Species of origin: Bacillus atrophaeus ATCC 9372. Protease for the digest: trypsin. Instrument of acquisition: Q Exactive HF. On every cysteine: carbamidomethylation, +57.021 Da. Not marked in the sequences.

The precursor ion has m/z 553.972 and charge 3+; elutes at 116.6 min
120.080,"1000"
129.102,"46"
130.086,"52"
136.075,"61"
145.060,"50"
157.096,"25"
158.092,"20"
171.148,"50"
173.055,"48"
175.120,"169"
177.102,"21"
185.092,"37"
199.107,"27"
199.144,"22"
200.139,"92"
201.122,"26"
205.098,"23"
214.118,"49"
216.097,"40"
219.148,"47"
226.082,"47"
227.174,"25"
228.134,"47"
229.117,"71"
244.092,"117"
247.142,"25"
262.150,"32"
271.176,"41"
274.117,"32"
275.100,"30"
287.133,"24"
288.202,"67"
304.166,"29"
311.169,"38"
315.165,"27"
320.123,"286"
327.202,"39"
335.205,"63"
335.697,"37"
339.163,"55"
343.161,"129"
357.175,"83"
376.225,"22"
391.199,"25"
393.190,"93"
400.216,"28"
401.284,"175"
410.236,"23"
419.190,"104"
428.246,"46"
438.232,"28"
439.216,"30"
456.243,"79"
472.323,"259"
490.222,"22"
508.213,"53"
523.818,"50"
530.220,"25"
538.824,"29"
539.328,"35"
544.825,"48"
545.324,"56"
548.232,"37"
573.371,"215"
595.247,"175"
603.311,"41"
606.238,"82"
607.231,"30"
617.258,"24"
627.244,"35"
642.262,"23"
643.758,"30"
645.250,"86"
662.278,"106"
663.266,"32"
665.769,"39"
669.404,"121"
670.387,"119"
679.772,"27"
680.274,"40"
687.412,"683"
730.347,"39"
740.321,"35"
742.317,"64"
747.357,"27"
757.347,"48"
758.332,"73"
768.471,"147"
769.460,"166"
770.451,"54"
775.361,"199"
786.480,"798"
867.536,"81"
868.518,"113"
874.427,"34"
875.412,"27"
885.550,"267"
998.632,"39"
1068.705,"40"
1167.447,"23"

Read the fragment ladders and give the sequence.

Precursor: m/z 553.972; charge: 3+; neutral mass: 1658.894 Da.

From the C-terminus, the y series, with water plus one proton (19.018) as its origin:
y1 175.120: +156.102 = R
y2 288.202: +113.082 = L/I
y3 401.284: +113.082 = L/I
y4 472.323: +71.039 = A
y5 573.371: +101.048 = T
y6 687.412: +114.041 = N
y7 786.480: +99.068 = V
y8 885.550: +99.070 = V
y9 998.632: +113.082 = L/I
Between the last y ion and the whole peptide (MH+): 661.27 = an unread stretch

The b ladder begins at 1.007 (a proton) and is read from the N-terminus:
b2 173.055: +172.048 = a gap that fits D + G (order open)
b3 320.123: +147.068 = F
b4 419.190: +99.067 = V
b5 548.232: +129.042 = E
b6 662.278: +114.046 = N
b7 775.361: +113.083 = L/I
b8 874.427: +99.066 = V

Sequence with mass gaps: {172.048}FVENLVVNTALLR. Read L as L or I.

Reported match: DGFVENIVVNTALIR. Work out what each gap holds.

172.048 Da is DG, whose residues add up to 172.048.
The whole peptide comes to 1658.899 Da, against 1658.894 measured.

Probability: 99%
Fragment matches: 120.08: imm(F); 786.48: y7; 687.41: y6; 320.12: b3; 885.55: y8; 472.32: y4; 573.37: y5; 775.36: b7; 401.28: y3; 175.12: y1; 769.46: y7-NH3; 768.47: y7-H2O; 343.16: internal VEN; 669.40: y6-H2O; 670.39: y6-NH3; 244.09: internal EN; 868.52: y8-NH3; 662.28: b6; 419.19: b4; 200.14: internal NI-CO; 645.25: b6-NH3; 357.18: internal ENI; 867.54: y8-H2O; 456.24: internal VENI; 758.33: b7-NH3; 229.12: internal VE; 288.20: y2; 335.21: y6-H2O(2+); 339.16: internal ENI-H2O; 171.15: internal VV-CO; 145.06: a2; 214.12: internal VN; 757.35: b7-H2O; 173.06: b2; 226.08: internal EN-H2O; 228.13: internal NI; 219.15: internal FV-CO; 271.18: y2-NH3; 216.10: internal NT; 327.20: internal NIV; 998.63: y9; 548.23: b5; 335.70: y6-NH3(2+); 874.43: b8; 304.17: internal GFV; 400.22: internal NTAL; 315.17: internal VNT; 201.12: internal VE-CO; 530.22: b5-H2O; 247.14: internal FV; 391.20: a4; 227.17: internal LI; 287.13: internal NTA; 205.10: internal GF; 199.14: internal VV; 177.10: internal GF-CO; 158.09: y1-NH3